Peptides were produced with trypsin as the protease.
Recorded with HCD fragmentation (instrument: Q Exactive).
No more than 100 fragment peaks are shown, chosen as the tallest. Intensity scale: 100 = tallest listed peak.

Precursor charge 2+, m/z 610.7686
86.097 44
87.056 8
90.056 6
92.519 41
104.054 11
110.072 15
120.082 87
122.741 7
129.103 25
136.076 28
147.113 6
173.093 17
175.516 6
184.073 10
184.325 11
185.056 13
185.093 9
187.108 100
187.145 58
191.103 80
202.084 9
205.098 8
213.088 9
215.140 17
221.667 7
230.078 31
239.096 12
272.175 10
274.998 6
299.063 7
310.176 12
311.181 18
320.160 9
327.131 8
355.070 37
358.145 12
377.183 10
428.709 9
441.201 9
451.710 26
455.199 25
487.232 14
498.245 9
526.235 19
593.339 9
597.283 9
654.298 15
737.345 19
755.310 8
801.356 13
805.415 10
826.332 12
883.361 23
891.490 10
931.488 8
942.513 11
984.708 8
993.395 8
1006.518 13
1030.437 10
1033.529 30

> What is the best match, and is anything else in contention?
NDPPMEAAGFTA, 99%

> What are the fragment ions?
87.056: a_1; 90.056: y_1; 104.054: imm(M); 120.082: imm(F); 173.093: y_2-H2O; 191.103: y_2; 202.084: a_2; 230.078: b_2; 320.160: y_3-H2O; 327.131: b_3; 358.145: int PME; 377.183: y_4-H2O; 455.199: int PPME; 526.235: int PPMEA; 755.310: b_7; 826.332: b_8; 883.361: b_9; 1030.437: b_10